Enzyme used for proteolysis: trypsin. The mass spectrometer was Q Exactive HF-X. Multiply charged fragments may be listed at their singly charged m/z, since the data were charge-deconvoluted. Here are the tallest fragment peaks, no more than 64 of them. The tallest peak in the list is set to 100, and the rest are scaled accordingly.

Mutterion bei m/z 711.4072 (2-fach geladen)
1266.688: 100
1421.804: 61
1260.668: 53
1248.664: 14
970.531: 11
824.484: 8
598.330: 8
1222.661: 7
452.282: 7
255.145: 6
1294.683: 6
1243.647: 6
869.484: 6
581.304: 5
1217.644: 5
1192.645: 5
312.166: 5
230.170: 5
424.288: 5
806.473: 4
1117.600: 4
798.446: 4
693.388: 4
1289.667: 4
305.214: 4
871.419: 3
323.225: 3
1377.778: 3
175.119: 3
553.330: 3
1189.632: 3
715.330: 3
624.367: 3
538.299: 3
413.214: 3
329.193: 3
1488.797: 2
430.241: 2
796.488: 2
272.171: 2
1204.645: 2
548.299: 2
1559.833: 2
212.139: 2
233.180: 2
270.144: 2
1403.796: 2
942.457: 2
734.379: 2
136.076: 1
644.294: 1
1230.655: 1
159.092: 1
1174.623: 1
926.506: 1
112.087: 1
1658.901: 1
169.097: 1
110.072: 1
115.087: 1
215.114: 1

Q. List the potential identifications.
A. (+304.21)-FTASLPATGPR [0.99]

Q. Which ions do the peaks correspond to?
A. 112.087 = immonium R-NH3; 175.119 = y1; 255.145 = y2-NH3; 270.144 = internal PAT; 272.171 = y2; 305.214 = whole tag; 312.166 = y3-NH3; 329.193 = y3; 413.214 = y4-NH3; 424.288 = a1; 430.241 = y4; 452.282 = b1; 553.330 = b2; 581.304 = y6-NH3; 598.330 = y6; 624.367 = b3; 693.388 = b4-H2O; 796.488 = a5; 798.446 = y8; 806.473 = b5-H2O; 824.484 = b5; 869.484 = y9; 970.531 = y10; 1421.804 = precursor

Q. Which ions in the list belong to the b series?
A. b1, b2, b3 and b5.